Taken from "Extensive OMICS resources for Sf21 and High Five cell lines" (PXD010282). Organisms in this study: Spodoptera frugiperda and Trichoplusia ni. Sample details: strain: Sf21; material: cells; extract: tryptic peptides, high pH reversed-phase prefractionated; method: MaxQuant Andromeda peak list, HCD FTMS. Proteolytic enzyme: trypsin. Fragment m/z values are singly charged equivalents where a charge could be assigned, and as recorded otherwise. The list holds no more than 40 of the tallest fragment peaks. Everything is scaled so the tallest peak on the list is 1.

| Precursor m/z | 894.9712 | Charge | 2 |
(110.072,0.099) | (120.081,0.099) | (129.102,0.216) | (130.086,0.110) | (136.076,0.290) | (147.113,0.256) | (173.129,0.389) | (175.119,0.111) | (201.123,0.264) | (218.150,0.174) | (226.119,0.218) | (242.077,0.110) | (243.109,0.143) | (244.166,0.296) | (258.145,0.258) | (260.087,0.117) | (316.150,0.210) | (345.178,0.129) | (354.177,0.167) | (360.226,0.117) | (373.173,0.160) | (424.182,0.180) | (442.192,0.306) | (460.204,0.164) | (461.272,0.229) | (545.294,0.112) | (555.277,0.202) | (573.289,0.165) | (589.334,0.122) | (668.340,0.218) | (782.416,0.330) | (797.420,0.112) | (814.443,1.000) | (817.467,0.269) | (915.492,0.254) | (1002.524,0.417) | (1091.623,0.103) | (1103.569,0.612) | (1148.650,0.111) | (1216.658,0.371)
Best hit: SLDSGLLTSTPQQTNVK
Certainty: 0.98
Modified residues: none | Calculated mass: 1787.9265 Da | Precursor error: +0.7 ppm | Share of listed intensity explained: 75% | Bonds covered: 12 of 16 | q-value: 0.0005 | Order not fixed by the main ion series: S1-L2, S4-G5, P11-Q12, N15-V16
Peak annotations:
(110.072,0.099) "?" | (120.081,0.099) "?" | (129.102,0.216) "y1-H2O" | (130.086,0.110) "y1-NH3" | (136.076,0.290) "?" | (147.113,0.256) "y1" | (173.129,0.389) "a2" | (175.119,0.111) "?" | (201.123,0.264) "b2" | (218.150,0.174) "?" | (226.119,0.218) "int. PQ" | (242.077,0.110) "int. DSG-H2O" | (243.109,0.143) "?" | (244.166,0.296) "?" | (258.145,0.258) "int. SGL" | (260.087,0.117) "int. DSG" | (316.150,0.210) "b3" | (345.178,0.129) "?" | (354.177,0.167) "int. PQQ" | (360.226,0.117) "y3" | (373.173,0.160) "int. LDSG" | (424.182,0.180) "?" | (442.192,0.306) "b5-H2O" | (460.204,0.164) "b5" | (461.272,0.229) "y4" | (545.294,0.112) "a6" | (555.277,0.202) "b6-H2O" | (573.289,0.165) "b6" | (589.334,0.122) "y5" | (668.340,0.218) "int. PQQTNV" | (782.416,0.330) "?" | (797.420,0.112) "y7-NH3" | (814.443,1.000) "y7" | (817.467,0.269) "?" | (915.492,0.254) "y8" | (1002.524,0.417) "y9" | (1091.623,0.103) "?" | (1103.569,0.612) "y10" | (1148.650,0.111) "?" | (1216.658,0.371) "y11"